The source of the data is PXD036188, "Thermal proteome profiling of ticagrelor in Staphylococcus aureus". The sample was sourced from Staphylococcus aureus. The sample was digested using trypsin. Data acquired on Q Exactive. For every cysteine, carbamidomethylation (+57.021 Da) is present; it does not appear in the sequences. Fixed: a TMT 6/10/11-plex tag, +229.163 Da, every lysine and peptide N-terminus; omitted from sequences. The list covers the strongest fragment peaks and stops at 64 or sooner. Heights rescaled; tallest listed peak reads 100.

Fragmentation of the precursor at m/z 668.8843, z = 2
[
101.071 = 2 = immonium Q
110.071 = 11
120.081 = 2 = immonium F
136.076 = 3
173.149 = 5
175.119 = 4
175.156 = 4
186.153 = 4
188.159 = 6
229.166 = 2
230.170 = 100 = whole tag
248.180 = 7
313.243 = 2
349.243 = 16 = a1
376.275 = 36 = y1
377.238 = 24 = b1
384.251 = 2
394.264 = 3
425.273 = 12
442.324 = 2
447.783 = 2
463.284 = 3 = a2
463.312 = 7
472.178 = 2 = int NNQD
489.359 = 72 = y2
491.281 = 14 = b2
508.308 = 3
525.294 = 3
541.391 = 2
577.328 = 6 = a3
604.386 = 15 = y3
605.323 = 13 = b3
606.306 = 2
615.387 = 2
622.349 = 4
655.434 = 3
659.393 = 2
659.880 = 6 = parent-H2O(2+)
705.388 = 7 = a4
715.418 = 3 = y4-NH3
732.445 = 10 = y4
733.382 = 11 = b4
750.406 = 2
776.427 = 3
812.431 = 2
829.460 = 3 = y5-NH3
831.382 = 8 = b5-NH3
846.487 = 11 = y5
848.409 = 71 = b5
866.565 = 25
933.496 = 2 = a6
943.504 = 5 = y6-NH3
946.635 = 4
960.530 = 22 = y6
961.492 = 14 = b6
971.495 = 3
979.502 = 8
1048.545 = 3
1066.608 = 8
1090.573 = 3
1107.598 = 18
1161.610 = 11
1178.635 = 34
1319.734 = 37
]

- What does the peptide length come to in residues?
  7 residues in total.

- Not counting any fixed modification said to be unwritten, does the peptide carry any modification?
  No modifications to list.

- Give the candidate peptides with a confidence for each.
  FNNQDLK
Match confidence: confident

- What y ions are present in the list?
  y1, y2, y3, y4, y5 and y6.

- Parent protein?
  ATP-dependent helicase/deoxyribonuclease subunit B (addB, Q99VC4), residues 274 to 280.

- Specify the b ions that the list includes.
  b1, b2, b3, b4, b5 and b6.

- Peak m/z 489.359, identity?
  mz=489.359; ion=y2; description=the last 2 residues (LK), charge 1+